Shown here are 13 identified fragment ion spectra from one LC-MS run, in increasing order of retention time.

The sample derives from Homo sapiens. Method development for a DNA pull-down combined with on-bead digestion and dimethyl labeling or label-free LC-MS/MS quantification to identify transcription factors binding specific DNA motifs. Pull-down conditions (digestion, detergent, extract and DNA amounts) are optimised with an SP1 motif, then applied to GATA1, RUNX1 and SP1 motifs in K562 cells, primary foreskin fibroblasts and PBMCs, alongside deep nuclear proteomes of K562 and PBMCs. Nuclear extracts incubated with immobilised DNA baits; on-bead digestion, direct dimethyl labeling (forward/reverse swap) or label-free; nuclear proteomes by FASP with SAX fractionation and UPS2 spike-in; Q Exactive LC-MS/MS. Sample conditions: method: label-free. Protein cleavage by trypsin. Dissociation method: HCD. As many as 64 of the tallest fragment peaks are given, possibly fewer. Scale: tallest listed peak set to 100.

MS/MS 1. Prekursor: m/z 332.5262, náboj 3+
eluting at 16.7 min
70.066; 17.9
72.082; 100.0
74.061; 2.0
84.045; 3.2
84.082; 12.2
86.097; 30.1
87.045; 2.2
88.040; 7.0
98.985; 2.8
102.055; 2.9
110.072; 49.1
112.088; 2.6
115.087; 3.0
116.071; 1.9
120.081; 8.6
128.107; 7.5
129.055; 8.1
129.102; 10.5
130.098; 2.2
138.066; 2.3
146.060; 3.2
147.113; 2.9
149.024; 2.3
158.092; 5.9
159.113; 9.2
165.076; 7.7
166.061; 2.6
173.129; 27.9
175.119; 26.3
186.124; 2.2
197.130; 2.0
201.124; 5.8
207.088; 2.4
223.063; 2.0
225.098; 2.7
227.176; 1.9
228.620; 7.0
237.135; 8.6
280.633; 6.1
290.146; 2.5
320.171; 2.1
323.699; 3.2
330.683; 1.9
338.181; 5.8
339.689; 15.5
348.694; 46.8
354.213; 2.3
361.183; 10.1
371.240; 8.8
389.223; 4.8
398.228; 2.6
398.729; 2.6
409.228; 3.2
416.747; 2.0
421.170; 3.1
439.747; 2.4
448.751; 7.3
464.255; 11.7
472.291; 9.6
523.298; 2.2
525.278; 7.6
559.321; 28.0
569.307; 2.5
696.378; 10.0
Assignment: VTVHSTPVR
Confidence in the match: very strong, 99%
Peaks accounted for: 70.066 -> immonium P, 72.082 -> immonium V, 74.061 -> immonium T, 110.072 -> immonium H, 112.088 -> immonium R-NH3, 158.092 -> y1-NH3, 173.129 -> a2, 175.119 -> y1, 186.124 -> y3²⁺, 197.130 -> PV internal, 201.124 -> b2, 207.088 -> HS-H2O internal, 225.098 -> HS internal, 237.135 -> VH internal, 320.171 -> TVH-H2O internal, 338.181 -> TVH internal, 339.689 -> y6-H2O²⁺, 348.694 -> y6²⁺, 354.213 -> y3-NH3, 371.240 -> y3, 389.223 -> y7-H2O²⁺, 398.228 -> y7²⁺, 398.729 -> y7²⁺ iso1, 439.747 -> y8-H2O²⁺, 448.751 -> y8²⁺, 472.291 -> y4, 559.321 -> y5, 696.378 -> y6

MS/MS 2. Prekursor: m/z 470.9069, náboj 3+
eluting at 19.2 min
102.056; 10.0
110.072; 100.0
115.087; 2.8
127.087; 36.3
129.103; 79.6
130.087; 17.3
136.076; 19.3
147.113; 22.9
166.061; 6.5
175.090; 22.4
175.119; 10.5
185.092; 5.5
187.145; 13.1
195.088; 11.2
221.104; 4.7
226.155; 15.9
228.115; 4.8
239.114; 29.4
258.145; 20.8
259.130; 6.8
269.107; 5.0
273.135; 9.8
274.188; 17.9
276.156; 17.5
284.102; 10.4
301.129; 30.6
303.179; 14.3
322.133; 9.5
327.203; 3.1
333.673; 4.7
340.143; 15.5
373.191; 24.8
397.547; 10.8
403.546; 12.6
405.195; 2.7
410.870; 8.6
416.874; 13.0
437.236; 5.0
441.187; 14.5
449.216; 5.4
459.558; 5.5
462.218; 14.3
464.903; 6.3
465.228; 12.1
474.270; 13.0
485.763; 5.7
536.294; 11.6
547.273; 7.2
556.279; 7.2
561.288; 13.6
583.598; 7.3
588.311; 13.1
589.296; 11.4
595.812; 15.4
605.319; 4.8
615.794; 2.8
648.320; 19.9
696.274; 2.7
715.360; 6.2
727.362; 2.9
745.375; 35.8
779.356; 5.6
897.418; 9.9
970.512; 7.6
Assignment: AMHTPKPSVGEEK
Confidence in the match: very strong, 99%
Peaks accounted for: 102.056 -> immonium E, 110.072 -> immonium H, 129.103 -> y1-H2O, 130.087 -> y1-NH3, 147.113 -> y1, 175.090 -> a2, 185.092 -> PS internal, 221.104 -> b4²⁺, 226.155 -> PK internal, 239.114 -> HT internal, 258.145 -> y2-H2O, 259.130 -> y2-NH3, 269.107 -> MH internal, 276.156 -> y2, 322.133 -> b3-H2O, 327.203 -> TPK internal, 333.673 -> b6²⁺, 340.143 -> b3, 373.191 -> y7²⁺, 403.546 -> y11³⁺, 405.195 -> y3, 437.236 -> y8²⁺, 441.187 -> b4, 462.218 -> y4, 464.903 -> parent-H2O³⁺, 465.228 -> parent-NH3³⁺, 485.763 -> y9²⁺, 536.294 -> y10²⁺, 561.288 -> y5, 595.812 -> y11-H2O²⁺, 648.320 -> y6, 727.362 -> y7-H2O, 745.375 -> y7, 970.512 -> y9

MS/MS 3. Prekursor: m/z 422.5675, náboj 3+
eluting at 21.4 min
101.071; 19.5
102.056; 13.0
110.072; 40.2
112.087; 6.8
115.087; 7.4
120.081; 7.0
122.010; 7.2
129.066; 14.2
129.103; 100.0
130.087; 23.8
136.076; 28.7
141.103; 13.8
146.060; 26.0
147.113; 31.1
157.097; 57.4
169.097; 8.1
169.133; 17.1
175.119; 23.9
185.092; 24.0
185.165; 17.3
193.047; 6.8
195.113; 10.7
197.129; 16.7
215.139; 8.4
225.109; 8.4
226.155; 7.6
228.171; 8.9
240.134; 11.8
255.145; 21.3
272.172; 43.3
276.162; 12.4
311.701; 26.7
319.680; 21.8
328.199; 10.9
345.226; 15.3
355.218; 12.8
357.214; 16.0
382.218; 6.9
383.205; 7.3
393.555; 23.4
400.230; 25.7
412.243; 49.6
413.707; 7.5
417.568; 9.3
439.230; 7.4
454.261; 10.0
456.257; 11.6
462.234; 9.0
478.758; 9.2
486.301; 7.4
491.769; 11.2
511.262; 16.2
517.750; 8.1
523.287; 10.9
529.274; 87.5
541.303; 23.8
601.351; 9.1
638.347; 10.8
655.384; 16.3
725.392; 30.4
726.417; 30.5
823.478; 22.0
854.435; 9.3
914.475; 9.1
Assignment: SPVKEPVEQPR
Confidence in the match: very strong, 99%
Peaks accounted for: 101.071 -> immonium Q, 102.056 -> immonium E, 112.087 -> immonium R-NH3, 157.097 -> a2, 175.119 -> y1, 185.092 -> b2, 255.145 -> y2-NH3, 272.172 -> y2, 319.680 -> b6²⁺, 357.214 -> VKE internal, 382.218 -> y3-H2O, 383.205 -> y3-NH3, 393.555 -> y10³⁺, 400.230 -> y3, 491.769 -> y8²⁺, 511.262 -> y4-H2O, 523.287 -> b5-H2O, 529.274 -> y4, 541.303 -> b5, 638.347 -> b6, 725.392 -> y6, 854.435 -> y7

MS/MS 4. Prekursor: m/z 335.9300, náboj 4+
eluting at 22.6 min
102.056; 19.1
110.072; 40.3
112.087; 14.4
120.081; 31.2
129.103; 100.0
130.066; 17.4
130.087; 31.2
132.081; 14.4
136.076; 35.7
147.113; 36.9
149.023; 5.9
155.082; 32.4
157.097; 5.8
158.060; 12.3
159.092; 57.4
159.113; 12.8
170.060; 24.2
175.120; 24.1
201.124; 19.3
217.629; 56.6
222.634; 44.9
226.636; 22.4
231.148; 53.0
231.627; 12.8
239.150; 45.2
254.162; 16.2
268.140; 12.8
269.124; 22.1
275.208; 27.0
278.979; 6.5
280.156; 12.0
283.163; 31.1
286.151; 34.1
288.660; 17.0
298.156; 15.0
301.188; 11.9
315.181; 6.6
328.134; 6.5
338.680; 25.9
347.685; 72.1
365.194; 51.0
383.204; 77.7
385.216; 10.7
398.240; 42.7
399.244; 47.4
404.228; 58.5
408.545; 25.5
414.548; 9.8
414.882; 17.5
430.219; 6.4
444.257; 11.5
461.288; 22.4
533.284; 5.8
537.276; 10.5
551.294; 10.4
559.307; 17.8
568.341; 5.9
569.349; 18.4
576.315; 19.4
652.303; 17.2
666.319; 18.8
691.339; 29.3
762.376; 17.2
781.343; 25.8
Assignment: VERPPADDWKK
Confidence in the match: very strong, 99%
Peaks accounted for: 102.056 -> immonium E, 112.087 -> immonium R-NH3, 129.103 -> y1-H2O, 130.087 -> y1-NH3, 147.113 -> y1, 159.092 -> immonium W, 201.124 -> a2, 222.634 -> y3-NH3²⁺, 231.148 -> y3²⁺, 275.208 -> y2, 288.660 -> y4²⁺, 383.204 -> b7²⁺, 385.216 -> b3, 414.548 -> y10³⁺, 430.219 -> y7²⁺, 444.257 -> y3-NH3, 461.288 -> y3, 576.315 -> y4, 691.339 -> y5, 762.376 -> y6

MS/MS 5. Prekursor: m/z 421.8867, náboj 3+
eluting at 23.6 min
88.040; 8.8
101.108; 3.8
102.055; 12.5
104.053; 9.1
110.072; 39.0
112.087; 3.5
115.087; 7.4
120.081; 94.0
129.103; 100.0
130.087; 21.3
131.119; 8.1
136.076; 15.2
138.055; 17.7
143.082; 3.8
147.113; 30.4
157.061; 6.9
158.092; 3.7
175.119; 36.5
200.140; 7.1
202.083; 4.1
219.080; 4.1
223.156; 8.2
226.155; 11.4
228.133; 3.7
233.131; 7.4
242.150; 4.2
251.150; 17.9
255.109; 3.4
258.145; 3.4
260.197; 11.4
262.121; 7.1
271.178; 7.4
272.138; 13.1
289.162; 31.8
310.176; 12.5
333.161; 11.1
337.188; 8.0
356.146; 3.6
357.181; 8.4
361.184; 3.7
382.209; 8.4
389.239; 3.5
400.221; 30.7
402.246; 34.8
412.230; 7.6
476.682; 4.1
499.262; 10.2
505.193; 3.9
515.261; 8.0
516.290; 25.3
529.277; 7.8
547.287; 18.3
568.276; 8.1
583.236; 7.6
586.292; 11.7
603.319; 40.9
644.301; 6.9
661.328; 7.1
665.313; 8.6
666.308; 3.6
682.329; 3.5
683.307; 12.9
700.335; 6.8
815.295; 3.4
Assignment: KAAEFNSNLNR
Confidence in the match: very strong, 99%
Peaks accounted for: 101.108 -> a1, 102.055 -> immonium E, 112.087 -> immonium R-NH3, 115.087 -> AA-CO internal, 120.081 -> immonium F, 143.082 -> AA internal, 158.092 -> y1-NH3, 175.119 -> y1, 200.140 -> b2, 202.083 -> NS internal, 228.133 -> NL internal, 262.121 -> FN internal, 271.178 -> b3, 272.138 -> y2-NH3, 289.162 -> y2, 382.209 -> b4-H2O, 400.221 -> b4, 402.246 -> y3, 499.262 -> y4-NH3, 516.290 -> y4, 529.277 -> b5-H2O, 547.287 -> b5, 568.276 -> y10²⁺, 586.292 -> y5-NH3, 603.319 -> y5, 644.301 -> b6-NH3, 661.328 -> b6, 700.335 -> y6-NH3

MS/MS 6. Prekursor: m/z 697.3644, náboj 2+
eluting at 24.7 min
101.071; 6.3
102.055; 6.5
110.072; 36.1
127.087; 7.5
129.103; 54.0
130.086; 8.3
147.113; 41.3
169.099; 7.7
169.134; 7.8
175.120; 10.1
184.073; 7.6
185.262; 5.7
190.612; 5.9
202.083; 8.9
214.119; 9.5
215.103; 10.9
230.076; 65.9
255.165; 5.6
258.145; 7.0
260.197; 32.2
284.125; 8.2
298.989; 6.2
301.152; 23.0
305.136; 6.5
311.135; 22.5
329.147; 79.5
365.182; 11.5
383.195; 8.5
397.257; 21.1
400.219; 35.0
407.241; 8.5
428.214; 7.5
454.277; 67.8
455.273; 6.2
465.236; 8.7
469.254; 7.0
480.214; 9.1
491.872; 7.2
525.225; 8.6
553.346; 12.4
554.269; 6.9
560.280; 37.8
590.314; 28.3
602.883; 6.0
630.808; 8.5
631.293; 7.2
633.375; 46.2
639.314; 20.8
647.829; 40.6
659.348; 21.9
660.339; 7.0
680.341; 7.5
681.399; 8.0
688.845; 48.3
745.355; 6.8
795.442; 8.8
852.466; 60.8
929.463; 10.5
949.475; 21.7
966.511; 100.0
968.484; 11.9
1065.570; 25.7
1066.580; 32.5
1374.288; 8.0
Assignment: VN[Deamidated]NVNGNQVGHLK
Confidence in the match: very strong, 99%
Peaks accounted for: 101.071 -> immonium Q, 110.072 -> immonium H, 129.103 -> y1-H2O, 130.086 -> y1-NH3, 147.113 -> y1, 202.083 -> N[Deamidated]N-CO internal, 214.119 -> NV internal, 215.103 -> b2, 230.076 -> N[Deamidated]N internal, 260.197 -> y2, 301.152 -> a3, 311.135 -> b3-H2O, 329.147 -> b3, 397.257 -> y3, 400.219 -> a4, 407.241 -> VGHL internal, 428.214 -> b4, 454.277 -> y4, 525.225 -> b5-NH3, 553.346 -> y5, 590.314 -> y11²⁺, 639.314 -> y12-NH3²⁺, 647.829 -> y12²⁺, 681.399 -> y6, 688.845 -> parent-NH3²⁺, 795.442 -> y7, 852.466 -> y8, 949.475 -> y9-NH3, 966.511 -> y9, 1065.570 -> y10, 1066.580 -> y10 iso1

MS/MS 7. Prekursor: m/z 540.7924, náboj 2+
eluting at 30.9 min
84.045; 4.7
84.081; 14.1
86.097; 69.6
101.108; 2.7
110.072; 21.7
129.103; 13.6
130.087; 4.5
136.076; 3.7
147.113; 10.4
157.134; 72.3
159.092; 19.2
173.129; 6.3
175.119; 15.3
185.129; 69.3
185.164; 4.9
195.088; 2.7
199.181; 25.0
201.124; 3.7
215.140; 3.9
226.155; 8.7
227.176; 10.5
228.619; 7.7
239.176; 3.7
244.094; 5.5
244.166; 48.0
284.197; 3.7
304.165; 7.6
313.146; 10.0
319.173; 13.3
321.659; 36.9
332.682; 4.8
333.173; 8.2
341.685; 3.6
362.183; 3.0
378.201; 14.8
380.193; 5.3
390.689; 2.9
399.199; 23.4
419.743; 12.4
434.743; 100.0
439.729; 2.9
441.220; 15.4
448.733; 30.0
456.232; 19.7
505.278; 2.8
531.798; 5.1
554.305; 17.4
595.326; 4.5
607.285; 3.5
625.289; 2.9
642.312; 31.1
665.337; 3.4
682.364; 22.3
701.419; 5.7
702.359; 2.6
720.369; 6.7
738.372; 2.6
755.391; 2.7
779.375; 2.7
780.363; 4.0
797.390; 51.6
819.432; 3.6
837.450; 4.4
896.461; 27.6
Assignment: ALVN[Deamidated]QLHER
Confidence in the match: very strong, 99%
Peaks accounted for: 84.045 -> immonium E-H2O, 86.097 -> immonium L/I, 110.072 -> immonium H, 157.134 -> a2, 175.119 -> y1, 185.129 -> b2, 244.094 -> N[Deamidated]Q internal, 284.197 -> b3, 304.165 -> y2, 332.682 -> y5-H2O²⁺, 333.173 -> y5-NH3²⁺, 341.685 -> y5²⁺, 362.183 -> LHE-H2O internal, 380.193 -> LHE internal, 390.689 -> y6-NH3²⁺, 399.199 -> y6²⁺, 439.729 -> y7-H2O²⁺, 441.220 -> y3, 448.733 -> y7²⁺, 505.278 -> y8²⁺, 554.305 -> y4, 665.337 -> y5-NH3, 682.364 -> y5, 779.375 -> y6-H2O, 780.363 -> y6-NH3, 797.390 -> y6, 896.461 -> y7

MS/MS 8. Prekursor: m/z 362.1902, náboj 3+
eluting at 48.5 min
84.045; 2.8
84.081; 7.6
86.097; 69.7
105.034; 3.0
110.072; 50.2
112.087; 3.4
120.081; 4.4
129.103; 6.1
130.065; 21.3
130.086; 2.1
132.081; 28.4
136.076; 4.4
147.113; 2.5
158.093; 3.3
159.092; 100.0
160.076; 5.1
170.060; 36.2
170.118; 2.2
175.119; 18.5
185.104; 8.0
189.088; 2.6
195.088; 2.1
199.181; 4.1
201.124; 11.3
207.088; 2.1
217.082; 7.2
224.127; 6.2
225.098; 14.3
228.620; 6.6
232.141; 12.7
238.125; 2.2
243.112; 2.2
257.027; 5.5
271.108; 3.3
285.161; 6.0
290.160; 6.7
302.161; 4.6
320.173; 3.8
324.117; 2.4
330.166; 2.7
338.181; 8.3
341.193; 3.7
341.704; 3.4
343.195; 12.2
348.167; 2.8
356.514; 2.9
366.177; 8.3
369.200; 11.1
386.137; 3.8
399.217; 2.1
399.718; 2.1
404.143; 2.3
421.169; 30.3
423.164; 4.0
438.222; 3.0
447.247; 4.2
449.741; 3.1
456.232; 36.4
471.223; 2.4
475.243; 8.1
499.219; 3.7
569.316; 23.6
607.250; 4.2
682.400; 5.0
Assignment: WTDILSHGR
Confidence in the match: very strong, 99%
Peaks accounted for: 86.097 -> immonium L/I, 110.072 -> immonium H, 112.087 -> immonium R-NH3, 158.093 -> y1-NH3, 159.092 -> immonium W, 175.119 -> y1, 185.104 -> y3²⁺, 189.088 -> TD-CO internal, 195.088 -> HG internal, 201.124 -> LS internal, 207.088 -> SH-H2O internal, 217.082 -> TD internal, 225.098 -> SH internal, 228.620 -> y4²⁺, 232.141 -> y2, 285.161 -> y5²⁺, 320.173 -> LSH-H2O internal, 330.166 -> TDI internal, 338.181 -> LSH internal, 341.704 -> y6²⁺, 356.514 -> parent-NH3³⁺, 369.200 -> y3, 399.217 -> y7²⁺, 399.718 -> y7²⁺ iso1, 438.222 -> y4-H2O, 449.741 -> y8²⁺, 456.232 -> y4, 569.316 -> y5, 682.400 -> y6

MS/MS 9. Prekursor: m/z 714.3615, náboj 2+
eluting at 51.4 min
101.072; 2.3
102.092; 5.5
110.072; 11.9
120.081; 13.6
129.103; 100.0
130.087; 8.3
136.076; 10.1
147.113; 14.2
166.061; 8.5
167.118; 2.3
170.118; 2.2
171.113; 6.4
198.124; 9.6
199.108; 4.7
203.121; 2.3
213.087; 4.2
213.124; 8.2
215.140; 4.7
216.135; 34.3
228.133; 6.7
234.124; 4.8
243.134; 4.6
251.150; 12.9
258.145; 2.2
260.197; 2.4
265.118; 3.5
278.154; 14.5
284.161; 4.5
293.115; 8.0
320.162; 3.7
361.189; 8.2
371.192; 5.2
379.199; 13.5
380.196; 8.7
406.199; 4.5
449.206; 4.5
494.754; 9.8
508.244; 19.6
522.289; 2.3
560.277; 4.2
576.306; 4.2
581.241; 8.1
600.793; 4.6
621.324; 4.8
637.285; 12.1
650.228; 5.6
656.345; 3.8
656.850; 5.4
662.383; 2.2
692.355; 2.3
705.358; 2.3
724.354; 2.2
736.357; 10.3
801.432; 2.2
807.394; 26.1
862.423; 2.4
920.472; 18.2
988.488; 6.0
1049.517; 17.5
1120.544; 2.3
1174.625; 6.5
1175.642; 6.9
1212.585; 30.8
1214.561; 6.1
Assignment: SKYEIAVETEMK
Confidence in the match: very strong, 99%
Peaks accounted for: 129.103 -> y1-H2O, 130.087 -> y1-NH3, 136.076 -> immonium Y, 147.113 -> y1, 171.113 -> AV internal, 198.124 -> b2-H2O, 199.108 -> b2-NH3, 215.140 -> EI-CO internal, 216.135 -> b2, 243.134 -> EI internal, 265.118 -> YE-CO internal, 278.154 -> y2, 293.115 -> YE internal, 361.189 -> b3-H2O, 379.199 -> b3, 406.199 -> YEI internal, 508.244 -> b4, 621.324 -> b5, 637.285 -> y5, 692.355 -> b6, 705.358 -> parent-H2O²⁺, 736.357 -> y6, 807.394 -> y7, 920.472 -> b8, 1049.517 -> y9, 1212.585 -> y10

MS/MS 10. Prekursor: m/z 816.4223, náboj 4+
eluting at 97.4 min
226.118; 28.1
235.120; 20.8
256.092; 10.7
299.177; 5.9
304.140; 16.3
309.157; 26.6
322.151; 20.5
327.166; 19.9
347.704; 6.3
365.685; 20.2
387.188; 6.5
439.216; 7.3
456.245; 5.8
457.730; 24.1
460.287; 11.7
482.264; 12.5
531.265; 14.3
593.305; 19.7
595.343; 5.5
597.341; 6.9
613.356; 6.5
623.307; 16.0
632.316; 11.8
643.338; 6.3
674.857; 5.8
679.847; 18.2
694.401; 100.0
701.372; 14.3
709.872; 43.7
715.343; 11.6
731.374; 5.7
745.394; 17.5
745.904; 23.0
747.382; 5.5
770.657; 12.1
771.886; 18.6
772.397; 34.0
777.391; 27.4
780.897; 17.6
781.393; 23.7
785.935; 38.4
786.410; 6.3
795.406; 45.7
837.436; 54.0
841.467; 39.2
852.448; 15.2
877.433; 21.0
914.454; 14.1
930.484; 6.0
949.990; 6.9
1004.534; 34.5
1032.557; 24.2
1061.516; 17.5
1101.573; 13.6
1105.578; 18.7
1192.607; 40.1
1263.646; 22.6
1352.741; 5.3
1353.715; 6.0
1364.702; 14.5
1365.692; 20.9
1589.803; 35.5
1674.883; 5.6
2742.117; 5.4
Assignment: SPHPSSALHFPTTSILPQTASTYFPHTAIR
Confidence in the match: very strong, 99%
Peaks accounted for: 226.118 -> PQ internal, 235.120 -> PH internal, 299.177 -> y5²⁺, 304.140 -> b3-H2O, 309.157 -> PQT-H2O internal, 322.151 -> b3, 327.166 -> PQT internal, 347.704 -> y6²⁺, 387.188 -> PTTS internal, 456.245 -> PSSAL internal, 457.730 -> b9²⁺, 460.287 -> y4, 531.265 -> b10²⁺, 593.305 -> PSSALH internal, 597.341 -> y5, 613.356 -> PTTSIL internal, 694.401 -> y6, 715.343 -> b14-H2O²⁺, 771.886 -> b15-H2O²⁺, 777.391 -> b8, 780.897 -> b15²⁺, 781.393 -> b15²⁺ iso1, 786.410 -> y14-H2O²⁺, 795.406 -> y14²⁺, 837.436 -> b16²⁺, 841.467 -> y7, 914.454 -> b9, 949.990 -> b18²⁺, 1004.534 -> y8, 1061.516 -> b10, 1101.573 -> y20²⁺, 1105.578 -> y9, 1192.607 -> y10, 1263.646 -> y11, 1364.702 -> y12, 1589.803 -> y14

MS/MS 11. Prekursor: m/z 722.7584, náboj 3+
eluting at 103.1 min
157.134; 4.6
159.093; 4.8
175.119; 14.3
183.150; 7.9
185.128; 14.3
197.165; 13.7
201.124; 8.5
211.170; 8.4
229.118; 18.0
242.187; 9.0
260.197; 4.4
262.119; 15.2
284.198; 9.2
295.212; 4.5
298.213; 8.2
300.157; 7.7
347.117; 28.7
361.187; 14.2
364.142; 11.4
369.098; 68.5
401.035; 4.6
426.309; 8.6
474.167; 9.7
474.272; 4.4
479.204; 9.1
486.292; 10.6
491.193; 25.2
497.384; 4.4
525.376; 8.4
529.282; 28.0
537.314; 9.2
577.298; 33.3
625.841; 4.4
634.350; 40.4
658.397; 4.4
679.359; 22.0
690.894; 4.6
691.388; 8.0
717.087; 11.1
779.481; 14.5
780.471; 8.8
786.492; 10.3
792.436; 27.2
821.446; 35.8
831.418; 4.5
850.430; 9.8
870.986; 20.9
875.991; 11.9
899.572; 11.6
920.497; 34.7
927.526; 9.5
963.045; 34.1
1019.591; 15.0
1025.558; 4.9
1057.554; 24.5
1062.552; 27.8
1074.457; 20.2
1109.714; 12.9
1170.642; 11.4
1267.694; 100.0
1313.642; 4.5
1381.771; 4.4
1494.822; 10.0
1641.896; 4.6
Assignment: KLALVFNIPLHQINQVYR
Confidence in the match: very strong, 99%
Peaks accounted for: 157.134 -> LA-CO internal, 175.119 -> y1, 185.128 -> LA internal, 242.187 -> b2, 262.119 -> FN internal, 284.198 -> ALV internal, 295.212 -> b3-H2O, 298.213 -> LAL internal, 361.187 -> VFN internal, 426.309 -> b4, 474.272 -> LVFN internal, 497.384 -> a5, 525.376 -> b5, 529.282 -> y8²⁺, 625.841 -> y10-NH3²⁺, 634.350 -> y10²⁺, 679.359 -> y5, 690.894 -> y11²⁺, 717.087 -> parent-NH3³⁺, 786.492 -> b7, 792.436 -> y6, 821.446 -> y13²⁺, 870.986 -> y14²⁺, 899.572 -> b8, 920.497 -> y7, 927.526 -> y15²⁺, 963.045 -> y16²⁺, 1019.591 -> y17²⁺, 1057.554 -> y8, 1109.714 -> b10, 1170.642 -> y9, 1267.694 -> y10, 1494.822 -> y12, 1641.896 -> y13

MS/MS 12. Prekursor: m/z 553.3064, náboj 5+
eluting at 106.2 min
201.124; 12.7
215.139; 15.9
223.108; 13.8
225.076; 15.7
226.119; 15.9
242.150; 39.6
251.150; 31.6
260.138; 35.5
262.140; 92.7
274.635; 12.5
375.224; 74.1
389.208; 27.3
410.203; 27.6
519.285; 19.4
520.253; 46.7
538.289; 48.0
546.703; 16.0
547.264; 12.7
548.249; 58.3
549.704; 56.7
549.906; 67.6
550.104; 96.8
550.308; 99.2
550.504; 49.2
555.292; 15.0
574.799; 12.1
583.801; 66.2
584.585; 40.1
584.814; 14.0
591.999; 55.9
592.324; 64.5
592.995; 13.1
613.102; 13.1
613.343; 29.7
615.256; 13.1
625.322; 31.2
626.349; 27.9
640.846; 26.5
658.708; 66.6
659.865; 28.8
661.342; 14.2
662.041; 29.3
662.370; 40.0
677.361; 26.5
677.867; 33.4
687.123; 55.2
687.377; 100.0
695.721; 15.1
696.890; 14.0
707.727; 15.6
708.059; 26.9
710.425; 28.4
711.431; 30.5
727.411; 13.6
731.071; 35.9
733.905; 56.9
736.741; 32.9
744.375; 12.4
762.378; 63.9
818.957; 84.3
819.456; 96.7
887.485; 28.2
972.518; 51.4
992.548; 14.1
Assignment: QGELHLTPLHGILQLRPSFSYLDK
Confidence in the match: very strong, 99%
Peaks accounted for: 215.139 -> LT internal, 242.150 -> LQ internal, 251.150 -> LH internal, 262.140 -> y2, 375.224 -> y3, 410.203 -> b4-H2O, 538.289 -> y4, 547.264 -> b5-H2O, 548.249 -> b5-NH3, 549.704 -> parent-H2O⁵⁺, 549.906 -> parent-NH3⁵⁺, 550.104 -> parent-NH3⁵⁺ iso1, 550.308 -> parent-NH3⁵⁺ iso2, 550.504 -> parent-NH3⁵⁺ iso3, 555.292 -> b10-NH3²⁺, 583.801 -> b11-NH3²⁺, 591.999 -> y15³⁺, 592.324 -> b11²⁺, 613.343 -> y10²⁺, 625.322 -> y5, 661.342 -> b6-NH3, 662.041 -> y17³⁺, 662.370 -> y17³⁺ iso1, 677.361 -> y11²⁺, 677.867 -> y11²⁺ iso1, 695.721 -> y18³⁺, 696.890 -> b13-NH3²⁺, 733.905 -> y12²⁺, 762.378 -> b7-NH3, 818.957 -> y14²⁺, 819.456 -> y14²⁺ iso1, 887.485 -> y15²⁺, 972.518 -> b9-NH3, 992.548 -> y17²⁺

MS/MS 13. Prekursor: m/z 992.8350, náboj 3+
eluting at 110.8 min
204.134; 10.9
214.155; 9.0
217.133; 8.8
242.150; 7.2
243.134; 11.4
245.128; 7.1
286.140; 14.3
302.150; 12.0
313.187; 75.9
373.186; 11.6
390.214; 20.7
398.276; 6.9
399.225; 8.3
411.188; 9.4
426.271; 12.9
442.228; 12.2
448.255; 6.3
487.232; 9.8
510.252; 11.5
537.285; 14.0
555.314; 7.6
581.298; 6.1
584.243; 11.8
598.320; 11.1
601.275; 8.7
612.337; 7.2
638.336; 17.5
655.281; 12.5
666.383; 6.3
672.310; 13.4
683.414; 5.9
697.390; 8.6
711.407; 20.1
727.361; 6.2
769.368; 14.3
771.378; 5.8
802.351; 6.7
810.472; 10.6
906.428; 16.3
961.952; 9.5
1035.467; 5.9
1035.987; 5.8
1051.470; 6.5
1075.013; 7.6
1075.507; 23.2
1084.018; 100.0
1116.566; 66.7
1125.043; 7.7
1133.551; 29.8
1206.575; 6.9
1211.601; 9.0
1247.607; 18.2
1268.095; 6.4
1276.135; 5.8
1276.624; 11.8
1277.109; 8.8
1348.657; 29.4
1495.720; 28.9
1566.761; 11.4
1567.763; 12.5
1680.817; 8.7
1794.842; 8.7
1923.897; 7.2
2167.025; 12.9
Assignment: LAQIEGVVPFGANNAFTMPLHMTFWGK
Confidence in the match: very strong, 99%
Peaks accounted for: 204.134 -> y2, 214.155 -> QI-CO internal, 217.133 -> PF-CO internal, 242.150 -> QI internal, 243.134 -> IE internal, 245.128 -> PF internal, 286.140 -> EGV internal, 302.150 -> PFG internal, 313.187 -> b3, 373.186 -> y3-NH3, 390.214 -> y3, 398.276 -> a4, 399.225 -> IEGV internal, 426.271 -> b4, 442.228 -> AQIE internal, 487.232 -> PFGAN internal, 537.285 -> y4, 555.314 -> b5, 601.275 -> PFGANN internal, 612.337 -> b6, 638.336 -> y5, 711.407 -> b7, 727.361 -> PLHMTF internal, 769.368 -> y6, 810.472 -> b8, 906.428 -> y7, 961.952 -> y17²⁺, 1075.013 -> y19-H2O²⁺, 1075.507 -> y19-NH3²⁺, 1084.018 -> y19²⁺, 1116.566 -> y9, 1125.043 -> y20-NH3²⁺, 1133.551 -> y20²⁺, 1211.601 -> y22²⁺, 1247.607 -> y10, 1348.657 -> y11, 1495.720 -> y12, 1566.761 -> y13, 1567.763 -> y13 iso1, 1680.817 -> y14, 1794.842 -> y15, 2167.025 -> y19